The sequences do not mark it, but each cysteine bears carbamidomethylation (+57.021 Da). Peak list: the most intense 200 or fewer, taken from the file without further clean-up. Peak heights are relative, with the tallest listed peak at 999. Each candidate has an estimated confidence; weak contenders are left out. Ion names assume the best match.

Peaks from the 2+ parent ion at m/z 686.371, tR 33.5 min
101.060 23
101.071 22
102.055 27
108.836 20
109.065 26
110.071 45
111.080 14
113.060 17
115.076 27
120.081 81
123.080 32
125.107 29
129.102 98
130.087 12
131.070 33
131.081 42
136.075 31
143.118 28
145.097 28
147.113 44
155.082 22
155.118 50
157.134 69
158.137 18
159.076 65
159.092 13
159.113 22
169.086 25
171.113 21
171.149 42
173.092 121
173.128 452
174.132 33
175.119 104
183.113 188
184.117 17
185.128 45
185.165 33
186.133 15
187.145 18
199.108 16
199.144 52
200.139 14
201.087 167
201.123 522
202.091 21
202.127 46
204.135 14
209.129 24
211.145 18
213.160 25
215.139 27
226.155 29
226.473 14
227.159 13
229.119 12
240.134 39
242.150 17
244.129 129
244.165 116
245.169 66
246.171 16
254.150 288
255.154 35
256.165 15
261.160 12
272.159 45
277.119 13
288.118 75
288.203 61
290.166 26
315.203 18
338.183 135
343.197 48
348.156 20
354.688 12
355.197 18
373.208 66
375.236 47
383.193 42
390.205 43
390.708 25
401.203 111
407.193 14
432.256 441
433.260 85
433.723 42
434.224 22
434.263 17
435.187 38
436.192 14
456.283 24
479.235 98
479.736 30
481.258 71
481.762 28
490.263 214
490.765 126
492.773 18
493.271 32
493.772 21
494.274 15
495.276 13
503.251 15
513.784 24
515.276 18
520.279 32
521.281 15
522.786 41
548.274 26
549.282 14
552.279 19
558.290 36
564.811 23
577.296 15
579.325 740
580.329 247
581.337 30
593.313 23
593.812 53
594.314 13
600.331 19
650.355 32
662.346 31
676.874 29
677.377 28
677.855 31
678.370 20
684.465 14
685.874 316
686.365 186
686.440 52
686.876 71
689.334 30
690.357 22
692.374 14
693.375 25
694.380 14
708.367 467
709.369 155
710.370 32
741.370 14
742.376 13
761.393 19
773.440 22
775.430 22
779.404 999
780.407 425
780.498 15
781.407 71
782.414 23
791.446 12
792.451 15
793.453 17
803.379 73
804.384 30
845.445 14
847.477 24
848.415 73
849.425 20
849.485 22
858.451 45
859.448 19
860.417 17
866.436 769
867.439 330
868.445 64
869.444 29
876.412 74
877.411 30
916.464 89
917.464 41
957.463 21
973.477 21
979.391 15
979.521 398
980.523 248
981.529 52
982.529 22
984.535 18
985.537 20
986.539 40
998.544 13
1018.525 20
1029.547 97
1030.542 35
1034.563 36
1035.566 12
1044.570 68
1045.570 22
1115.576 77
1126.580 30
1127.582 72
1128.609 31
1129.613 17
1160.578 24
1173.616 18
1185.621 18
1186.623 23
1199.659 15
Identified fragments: y1 +R at 175.119, y2 +Y at 338.183, y4 +VD at 552.279, y5 +H at 689.334, y6 +N at 803.379, y7 +L at 916.464, y8 +L at 1029.547, y8(2+) at 515.276, y9 +V at 1128.609, y9(2+) at 564.811, y10 +A at 1199.659, y10(2+) at 600.331, b2 +TA at 173.092, b3 +A at 244.129, b4 +V at 343.197, b5 +L at 456.283, b10 at 1034.563, b2-H2O at 155.082, a2 at 145.097, a4 at 315.203, precursor-NH3(2+) at 677.855, immonium H at 110.071, immonium Y at 136.075, y6 M+1 at 804.384, y7 M+1 at 917.464, y8 M+1 at 1030.542, b10 M+1 at 1035.566, y9 M+1 at 1129.613
Suggested sequence: TAAVLLNHVDYR
How sure: 0.90
Also possible: -
Modified residues: none | Formula: C61H98N18O18 | Explained intensity: 10% | Bonds covered: 9 of 11 | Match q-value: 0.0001 | Order taken from the database: T1-A2, V9-D10

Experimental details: Enzyme used for proteolysis: trypsin. Peptides were fragmented with HCD and the spectra were recorded on Orbitrap Exploris 480.